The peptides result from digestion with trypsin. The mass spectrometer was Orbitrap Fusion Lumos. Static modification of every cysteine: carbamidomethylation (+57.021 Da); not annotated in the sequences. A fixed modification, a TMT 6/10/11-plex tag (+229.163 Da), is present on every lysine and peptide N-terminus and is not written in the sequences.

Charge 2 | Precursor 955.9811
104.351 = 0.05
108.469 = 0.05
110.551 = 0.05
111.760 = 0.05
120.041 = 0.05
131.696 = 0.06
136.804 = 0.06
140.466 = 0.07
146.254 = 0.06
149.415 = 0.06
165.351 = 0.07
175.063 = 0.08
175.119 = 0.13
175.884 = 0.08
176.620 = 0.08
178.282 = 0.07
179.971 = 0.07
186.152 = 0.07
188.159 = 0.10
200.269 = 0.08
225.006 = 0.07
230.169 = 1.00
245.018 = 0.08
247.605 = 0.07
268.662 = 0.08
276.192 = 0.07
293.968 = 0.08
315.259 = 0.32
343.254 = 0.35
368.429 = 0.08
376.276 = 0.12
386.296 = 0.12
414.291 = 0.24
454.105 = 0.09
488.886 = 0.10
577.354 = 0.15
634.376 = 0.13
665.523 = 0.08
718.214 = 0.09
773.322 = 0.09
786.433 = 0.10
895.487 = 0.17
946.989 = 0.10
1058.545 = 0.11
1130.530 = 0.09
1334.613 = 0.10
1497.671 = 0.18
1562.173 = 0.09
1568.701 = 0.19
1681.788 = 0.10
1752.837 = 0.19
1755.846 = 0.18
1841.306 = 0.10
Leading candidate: LAYGFNYYGTVGSNR [99%]
PTMs: only the fixed ones
Chemical formula: C85[13C]4H128N21[15N]O25
Mass error: -2.6 ppm
Share of listed intensity explained: 51%
Backbone bonds with an ion: 8 of 14
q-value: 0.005
Peptide ends: one end was not made by the enzyme
Residues whose order the peaks leave open: Y8-N14
Fragment assignments:
104.351 = 0.05 unassigned
108.469 = 0.05 unassigned
110.551 = 0.05 unassigned
111.760 = 0.05 unassigned
120.041 = 0.05 unassigned
131.696 = 0.06 unassigned
136.804 = 0.06 unassigned
140.466 = 0.07 unassigned
146.254 = 0.06 unassigned
149.415 = 0.06 unassigned
165.351 = 0.07 unassigned
175.063 = 0.08 unassigned
175.119 = 0.13 y_1
175.884 = 0.08 unassigned
176.620 = 0.08 unassigned
178.282 = 0.07 unassigned
179.971 = 0.07 unassigned
186.152 = 0.07 unassigned
188.159 = 0.10 unassigned
200.269 = 0.08 unassigned
225.006 = 0.07 unassigned
230.169 = 1.00 whole tag
245.018 = 0.08 unassigned
247.605 = 0.07 unassigned
268.662 = 0.08 unassigned
276.192 = 0.07 unassigned
293.968 = 0.08 unassigned
315.259 = 0.32 a_1
343.254 = 0.35 b_1
368.429 = 0.08 unassigned
376.276 = 0.12 unassigned
386.296 = 0.12 a_2
414.291 = 0.24 b_2
454.105 = 0.09 unassigned
488.886 = 0.10 unassigned
577.354 = 0.15 b_3
634.376 = 0.13 b_4
665.523 = 0.08 unassigned
718.214 = 0.09 unassigned
773.322 = 0.09 unassigned
786.433 = 0.10 unassigned
895.487 = 0.17 b_6
946.989 = 0.10 unassigned
1058.545 = 0.11 b_7
1130.530 = 0.09 y_10
1334.613 = 0.10 y_12
1497.671 = 0.18 y_13
1562.173 = 0.09 unassigned
1568.701 = 0.19 y_14
1681.788 = 0.10 unassigned
1752.837 = 0.19 unassigned
1755.846 = 0.18 unassigned
1841.306 = 0.10 unassigned